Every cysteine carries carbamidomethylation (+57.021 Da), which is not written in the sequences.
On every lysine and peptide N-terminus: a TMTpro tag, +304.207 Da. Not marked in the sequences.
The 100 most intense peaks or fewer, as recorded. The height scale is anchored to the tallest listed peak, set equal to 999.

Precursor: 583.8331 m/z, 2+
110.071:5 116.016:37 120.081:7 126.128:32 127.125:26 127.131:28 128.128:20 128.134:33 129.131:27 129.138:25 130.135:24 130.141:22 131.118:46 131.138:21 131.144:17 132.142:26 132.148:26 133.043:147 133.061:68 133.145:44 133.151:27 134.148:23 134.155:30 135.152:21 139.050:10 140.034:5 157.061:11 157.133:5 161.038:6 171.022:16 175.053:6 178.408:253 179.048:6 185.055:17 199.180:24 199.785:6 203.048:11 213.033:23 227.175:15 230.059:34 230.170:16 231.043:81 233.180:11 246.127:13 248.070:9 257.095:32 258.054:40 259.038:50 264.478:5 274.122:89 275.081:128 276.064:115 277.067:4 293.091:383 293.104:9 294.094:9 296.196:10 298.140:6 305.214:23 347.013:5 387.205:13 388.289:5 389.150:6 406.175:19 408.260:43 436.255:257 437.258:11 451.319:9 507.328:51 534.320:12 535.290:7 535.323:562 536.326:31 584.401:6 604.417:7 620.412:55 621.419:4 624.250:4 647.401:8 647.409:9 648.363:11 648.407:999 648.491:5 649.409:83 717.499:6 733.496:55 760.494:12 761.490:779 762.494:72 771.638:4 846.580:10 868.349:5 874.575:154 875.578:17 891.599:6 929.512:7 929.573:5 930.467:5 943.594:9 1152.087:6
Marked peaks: reporter at 126.13; reporter at 127.13; reporter at 127.13; reporter at 128.13; reporter at 128.13; reporter at 129.13; reporter at 129.14; reporter at 130.14; reporter at 130.14; reporter at 131.14; reporter at 131.14; reporter at 132.14; reporter at 132.15; C(cam) immonium at 133.04; reporter at 133.15; reporter at 133.15; reporter at 134.15; reporter at 134.16; reporter at 135.15; int IL-28 at 199.18; int IL at 227.18; int LC-28 at 246.13; int LC at 274.12; y2-18 at 275.08; y2-17 at 276.06; y2-17 M+1 at 277.07; y2 at 293.09; y2 M+1 at 294.09; cleaved tag at 305.21; int LLC at 387.21; y3-17 at 389.15; y3 at 406.18; a1 at 408.26; b1 at 436.26; b1 M+1 at 437.26; a2 at 507.33; b2 at 535.32; b2 M+1 at 536.33; a3 at 620.41; a3 M+1 at 621.42; b3 at 648.41; b3 M+1 at 649.41; a4 at 733.50; b4 at 761.49; b4 M+1 at 762.49; a5 at 846.58; b5 at 874.58; b5 M+1 at 875.58
Best match: MVILLCN (0.95)
Mods: only the fixed ones
Chemical formula: C45[13C]7H92N10[15N]2O13S2
Explained intensity: 82%
Bonds covered: 5 of 6
Protein's organism: Homo sapiens
Neutral mass: 1165.652 Da
Residues whose order the peaks leave open: C6-N7

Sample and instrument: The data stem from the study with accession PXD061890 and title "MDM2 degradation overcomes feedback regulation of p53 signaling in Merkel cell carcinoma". Sample source (organism): Homo sapiens. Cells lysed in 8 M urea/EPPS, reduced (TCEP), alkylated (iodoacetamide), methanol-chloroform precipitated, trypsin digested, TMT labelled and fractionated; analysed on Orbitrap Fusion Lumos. The proteins were cleaved with trypsin. Run on Orbitrap Fusion Lumos, fragmented with HCD.